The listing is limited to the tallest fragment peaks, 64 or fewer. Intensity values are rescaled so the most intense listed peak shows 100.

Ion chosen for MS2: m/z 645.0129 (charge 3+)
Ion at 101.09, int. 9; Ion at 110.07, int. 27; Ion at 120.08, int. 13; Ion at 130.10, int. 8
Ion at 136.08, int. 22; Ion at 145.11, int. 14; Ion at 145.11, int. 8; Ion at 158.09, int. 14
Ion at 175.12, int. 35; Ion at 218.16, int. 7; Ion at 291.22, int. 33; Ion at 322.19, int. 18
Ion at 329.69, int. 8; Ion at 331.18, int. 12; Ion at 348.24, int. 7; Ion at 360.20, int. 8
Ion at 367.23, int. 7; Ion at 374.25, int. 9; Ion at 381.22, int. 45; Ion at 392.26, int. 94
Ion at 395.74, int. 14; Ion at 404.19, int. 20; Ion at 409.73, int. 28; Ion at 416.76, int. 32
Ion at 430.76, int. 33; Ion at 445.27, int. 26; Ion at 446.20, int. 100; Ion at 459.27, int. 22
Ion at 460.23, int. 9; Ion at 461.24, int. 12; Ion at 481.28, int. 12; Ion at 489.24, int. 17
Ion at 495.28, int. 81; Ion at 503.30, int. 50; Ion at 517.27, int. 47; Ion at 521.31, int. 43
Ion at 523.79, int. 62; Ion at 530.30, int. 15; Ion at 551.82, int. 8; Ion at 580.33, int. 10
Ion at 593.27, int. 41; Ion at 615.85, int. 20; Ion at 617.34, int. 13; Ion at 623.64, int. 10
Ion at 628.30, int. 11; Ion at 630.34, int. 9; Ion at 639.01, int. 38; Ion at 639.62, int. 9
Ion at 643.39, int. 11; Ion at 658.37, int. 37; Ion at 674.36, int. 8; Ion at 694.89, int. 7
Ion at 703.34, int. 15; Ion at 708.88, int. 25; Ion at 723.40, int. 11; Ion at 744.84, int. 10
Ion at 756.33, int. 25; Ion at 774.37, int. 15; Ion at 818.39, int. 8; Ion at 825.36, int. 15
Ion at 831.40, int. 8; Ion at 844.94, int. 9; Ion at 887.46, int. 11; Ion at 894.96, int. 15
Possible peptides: {"(itraq4)-TNEK(itraq4)VELQE(cam)LNDR": "tentative", "(itraq4)-TNEK(itraq4)VE(cam)LQELNDR": "tentative"}
Neutral mass: 1932.017 Da
Matched peaks (best match):
175.12 → y1
404.19 → y3
517.27 → y4
703.34 → y5
831.40 → y6
360.20 → b2
489.24 → b3
381.22 → b4++
430.76 → b5++
495.28 → b6++
551.82 → b7++
615.85 → b8++
708.88 → b9++
158.09 → y1-NH3
218.16 → a1
461.24 → a3
639.01 → p-H2O+++
145.11 → intact tag

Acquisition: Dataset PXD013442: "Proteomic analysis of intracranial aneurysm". The analysed material came from Homo sapiens. Sample conditions: material: brain vessel tissue; groups in itraq mix: control and three intracranial aneurysm subgroups (pooled). Enzyme used for proteolysis: trypsin. Acquisition: HCD on LTQ Orbitrap.